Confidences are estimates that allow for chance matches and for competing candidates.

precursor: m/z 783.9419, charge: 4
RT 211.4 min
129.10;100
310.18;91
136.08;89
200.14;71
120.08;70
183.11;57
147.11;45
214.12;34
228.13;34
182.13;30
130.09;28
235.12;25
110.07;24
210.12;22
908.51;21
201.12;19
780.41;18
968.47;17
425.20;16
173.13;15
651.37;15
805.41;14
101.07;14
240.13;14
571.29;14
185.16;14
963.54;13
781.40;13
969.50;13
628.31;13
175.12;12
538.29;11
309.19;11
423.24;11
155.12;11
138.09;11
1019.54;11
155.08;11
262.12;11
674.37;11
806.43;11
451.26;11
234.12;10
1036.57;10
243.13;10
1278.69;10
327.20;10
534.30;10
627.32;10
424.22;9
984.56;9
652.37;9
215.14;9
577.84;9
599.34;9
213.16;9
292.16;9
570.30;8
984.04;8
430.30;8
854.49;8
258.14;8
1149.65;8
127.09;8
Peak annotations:
| m/z | ion |
|---|---|
| 147.11 | y1+ +K |
| 310.18 | y2+ +Y |
| 425.20 | y3+ +D |
| 538.29 | y4+ +L |
| 651.37 | y5+ +L |
| 780.41 | y6+ +E |
| 908.51 | y7+ +K |
| 1036.57 | y8+ +Q |
| 1149.65 | y9+ +I |
| 1278.69 | y10+ +E |
| 228.13 | b2+ +QV |
| 327.20 | b3+ +V |
| 129.10 | y1-H2O+ |
| 130.09 | y1-NH3+ |
| 292.16 | y2-H2O+ |
| 1019.54 | y8-NH3+ |
| 210.12 | b2-H2O+ |
| 309.19 | b3-H2O+ |
| 423.24 | b4-H2O+ |
| 424.22 | b4-NH3+ |
| 570.30 | b5-H2O+ |
| 571.29 | b5-NH3+ |
| 627.32 | b6-H2O+ |
| 628.31 | b6-NH3+ |
| 781.40 | b8-H2O+ |
| 806.43 | b16-NH3++ |
| 984.04 | b19-NH3++ |
| 101.07 | a1+ |
| 200.14 | a2+ |
| 127.09 | internal-GP-CO |
| 155.08 | internal-GP |
| 185.16 | internal-VL-CO |
| 213.16 | internal-VL |
| 214.12 | internal-VN |
| 215.14 | internal-LE-CO |
| 234.12 | internal-NF-CO |
| 235.12 | internal-PH |
| 240.13 | internal-KE-H2O |
| 243.13 | internal-LE |
| 258.14 | internal-KE |
| 262.12 | internal-NF |
| 451.26 | internal-PGPAK |
| 534.30 | internal-PHSVL |
| 110.07 | imm H |
| 120.08 | imm F |
| 136.08 | imm Y |
Proposed sequence: QVVNFGPGPAKLPHSVLLEIQKELLDYK
Probability: 0.90
Modified residues: none
Calculated mass: 3131.7383 Da
Error: +0.1 ppm
Matched intensity: 79%
Source protein: Phosphoserine aminotransferase (PSAT1, Q9Y617)
Taxon: Homo sapiens
Stretches of unproven order: Q1-V2, N4-L18

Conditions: Species of origin: Homo sapiens. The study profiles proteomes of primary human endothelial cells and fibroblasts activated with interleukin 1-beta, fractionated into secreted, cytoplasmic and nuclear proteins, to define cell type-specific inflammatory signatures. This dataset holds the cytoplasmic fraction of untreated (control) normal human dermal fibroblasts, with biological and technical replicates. Conditions of this sample: material: primary fibroblasts; treatment: untreated control; extract: cytoplasmic fraction; method: LC-MS/MS data-dependent, Q Exactive, label-free. Digestion protease: trypsin. Fragmentation was done with HCD.